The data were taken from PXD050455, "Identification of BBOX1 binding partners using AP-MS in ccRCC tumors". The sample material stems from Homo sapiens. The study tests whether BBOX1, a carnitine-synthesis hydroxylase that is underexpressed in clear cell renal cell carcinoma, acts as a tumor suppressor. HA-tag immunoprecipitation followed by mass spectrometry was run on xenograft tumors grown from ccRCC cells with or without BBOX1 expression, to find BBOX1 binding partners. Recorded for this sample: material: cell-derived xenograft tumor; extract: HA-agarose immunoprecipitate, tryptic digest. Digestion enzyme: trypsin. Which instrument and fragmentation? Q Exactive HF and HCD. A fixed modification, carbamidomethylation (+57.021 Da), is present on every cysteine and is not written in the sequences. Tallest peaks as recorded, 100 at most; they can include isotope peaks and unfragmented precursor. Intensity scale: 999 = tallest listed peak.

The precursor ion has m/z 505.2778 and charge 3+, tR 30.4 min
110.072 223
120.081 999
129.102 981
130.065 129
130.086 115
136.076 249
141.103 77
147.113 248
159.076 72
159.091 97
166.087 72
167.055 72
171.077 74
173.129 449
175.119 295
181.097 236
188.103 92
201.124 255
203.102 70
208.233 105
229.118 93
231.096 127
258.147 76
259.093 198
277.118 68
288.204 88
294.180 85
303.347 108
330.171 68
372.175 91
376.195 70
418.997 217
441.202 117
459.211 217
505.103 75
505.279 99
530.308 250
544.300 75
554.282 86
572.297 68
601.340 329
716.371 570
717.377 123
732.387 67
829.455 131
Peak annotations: 175.119 (y1), 288.204 (y2), 530.308 (y4), 601.340 (y5), 716.371 (y6), 829.455 (y7), 201.124 (b2), 330.171 (b3), 459.211 (b4), 572.297 (b5), 441.202 (b4-H2O), 554.282 (b5-H2O), 173.129 (a2), 544.300 (a5), 505.279 (p+++), 717.377 (y6 13C)
Suggested sequence: SLEELLLDANQLR (confident)
PTMs: none
Precursor error: -2.1 ppm
Explained intensity: 38%
Bonds covered: 10 of 12
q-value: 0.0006
Neutral mass: 1512.812 Da
Order taken from the database: S1-L2, N10-Q11